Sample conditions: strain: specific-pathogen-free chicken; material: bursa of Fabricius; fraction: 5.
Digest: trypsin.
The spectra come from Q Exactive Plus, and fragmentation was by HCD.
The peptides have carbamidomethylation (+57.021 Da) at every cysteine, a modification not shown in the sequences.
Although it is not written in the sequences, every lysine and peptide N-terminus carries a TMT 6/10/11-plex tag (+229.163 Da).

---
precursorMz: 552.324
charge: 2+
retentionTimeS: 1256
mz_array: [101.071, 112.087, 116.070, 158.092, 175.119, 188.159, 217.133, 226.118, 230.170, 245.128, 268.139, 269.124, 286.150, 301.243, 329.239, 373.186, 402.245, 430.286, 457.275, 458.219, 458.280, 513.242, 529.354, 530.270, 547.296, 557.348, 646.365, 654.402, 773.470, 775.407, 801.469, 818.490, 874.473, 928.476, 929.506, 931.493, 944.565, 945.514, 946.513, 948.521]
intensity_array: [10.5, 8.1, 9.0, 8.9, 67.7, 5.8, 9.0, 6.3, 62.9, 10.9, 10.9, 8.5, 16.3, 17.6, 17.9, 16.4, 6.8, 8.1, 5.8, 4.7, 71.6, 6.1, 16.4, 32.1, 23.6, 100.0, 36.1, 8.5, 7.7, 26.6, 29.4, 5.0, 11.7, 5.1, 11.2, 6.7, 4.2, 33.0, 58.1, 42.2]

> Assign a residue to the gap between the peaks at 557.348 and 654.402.
A gap of 97.054 fits proline (P), residue mass 97.053.

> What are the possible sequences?
VEVPFQR, very strong

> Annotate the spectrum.
175.119 y(1)
547.296 y(4)
646.365 y(5)
775.407 y(6)
329.239 b(1)
458.280 b(2)
557.348 b(3)
654.402 b(4)
801.469 b(5)
158.092 y(1)-NH3
286.150 y(2)-NH3
530.270 y(4)-NH3
301.243 a(1)
430.286 a(2)
529.354 a(3)
773.470 a(5)
217.133 internal PF-CO
245.128 internal PF
373.186 internal PFQ
101.071 imm Q
112.087 imm R-NH3
230.170 cleaved tag